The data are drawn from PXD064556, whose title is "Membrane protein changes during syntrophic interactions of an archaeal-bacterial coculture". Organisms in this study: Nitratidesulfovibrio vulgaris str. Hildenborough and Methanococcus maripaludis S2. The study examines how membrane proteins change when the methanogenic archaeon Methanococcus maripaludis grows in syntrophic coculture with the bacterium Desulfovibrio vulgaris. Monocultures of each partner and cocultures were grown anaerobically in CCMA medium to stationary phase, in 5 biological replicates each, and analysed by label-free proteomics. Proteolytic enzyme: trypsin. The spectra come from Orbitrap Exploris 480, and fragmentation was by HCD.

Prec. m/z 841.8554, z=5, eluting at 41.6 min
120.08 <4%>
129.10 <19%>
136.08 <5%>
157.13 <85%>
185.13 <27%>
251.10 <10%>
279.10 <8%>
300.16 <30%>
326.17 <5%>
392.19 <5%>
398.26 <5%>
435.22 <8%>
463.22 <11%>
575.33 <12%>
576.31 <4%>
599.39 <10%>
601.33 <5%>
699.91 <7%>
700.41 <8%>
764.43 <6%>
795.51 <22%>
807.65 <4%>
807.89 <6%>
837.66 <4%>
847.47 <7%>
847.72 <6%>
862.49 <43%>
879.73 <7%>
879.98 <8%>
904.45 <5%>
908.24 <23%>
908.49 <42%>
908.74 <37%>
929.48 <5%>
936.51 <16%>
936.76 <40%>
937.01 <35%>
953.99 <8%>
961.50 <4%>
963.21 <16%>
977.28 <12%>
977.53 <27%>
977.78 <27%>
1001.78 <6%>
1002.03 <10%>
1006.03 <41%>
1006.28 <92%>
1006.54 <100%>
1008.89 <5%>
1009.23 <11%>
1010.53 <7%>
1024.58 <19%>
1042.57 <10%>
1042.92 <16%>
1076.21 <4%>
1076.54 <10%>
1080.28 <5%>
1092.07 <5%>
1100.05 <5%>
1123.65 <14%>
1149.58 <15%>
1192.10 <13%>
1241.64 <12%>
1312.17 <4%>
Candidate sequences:
1. AIDYLDEFLTHPLVEGRLDNAVPVEFKVGGDPVGGPIKK | highly likely, 90%
Theoretical neutral mass: 4204.2208 Da | Matched intensity: 38% | Bonds covered: 15 of 38 | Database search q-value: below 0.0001
Fragment assignments: 120.08 = F immonium, 129.10 = y1-H2O, 136.08 = Y immonium, 157.13 = a2, 185.13 = b2, 300.16 = b3, 326.17 = internal-PVE, 398.26 = y8(2+), 435.22 = a4, 463.22 = b4, 575.33 = y17(3+), 599.39 = y6, 601.33 = internal-PVEFK, 699.91 = y14(2+), 700.41 = y14(2+) isotope, 764.43 = y15(2+), 795.51 = y8, 862.49 = y17(2+), 963.21 = y28(3+), 1008.89 = y29(3+), 1009.23 = y29(3+) isotope, 1024.58 = y11, 1042.57 = y30(3+), 1080.28 = y31(3+), 1123.65 = y12, 1192.10 = b21(2+), 1241.64 = b22(2+)